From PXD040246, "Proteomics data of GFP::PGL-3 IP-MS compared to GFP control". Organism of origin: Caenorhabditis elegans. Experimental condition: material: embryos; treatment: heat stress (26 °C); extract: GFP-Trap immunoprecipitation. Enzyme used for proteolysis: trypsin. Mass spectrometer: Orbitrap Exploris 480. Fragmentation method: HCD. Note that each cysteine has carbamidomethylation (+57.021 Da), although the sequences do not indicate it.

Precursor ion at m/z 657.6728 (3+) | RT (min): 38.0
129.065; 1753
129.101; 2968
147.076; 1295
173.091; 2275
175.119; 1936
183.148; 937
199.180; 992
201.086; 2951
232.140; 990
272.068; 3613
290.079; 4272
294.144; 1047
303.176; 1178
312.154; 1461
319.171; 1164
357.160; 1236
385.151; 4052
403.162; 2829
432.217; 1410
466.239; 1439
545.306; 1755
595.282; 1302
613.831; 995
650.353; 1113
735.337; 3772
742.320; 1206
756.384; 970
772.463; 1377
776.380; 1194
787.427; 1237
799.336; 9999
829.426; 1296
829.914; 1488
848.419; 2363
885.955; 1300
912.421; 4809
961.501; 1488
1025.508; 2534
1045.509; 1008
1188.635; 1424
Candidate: AEIEQLNKEEELIEQR - near certain, 99%
PTMs: none | Mass error: +0.5 ppm | Intensity explained: 21% | Bonds covered: 8 of 15 | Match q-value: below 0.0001 | Measured neutral mass: 1969.997 Da | Stretches of unproven order: A1-E2, E4-K8, E11-L12
Annotated peaks:
ion	m/z
a2	173.091
y1	175.119
b2	201.086
y2	303.176
y3	432.217
y4	545.306
y12-NH3++	756.384
y6	787.427
y13++	829.426
y14++	885.955
y8	1045.509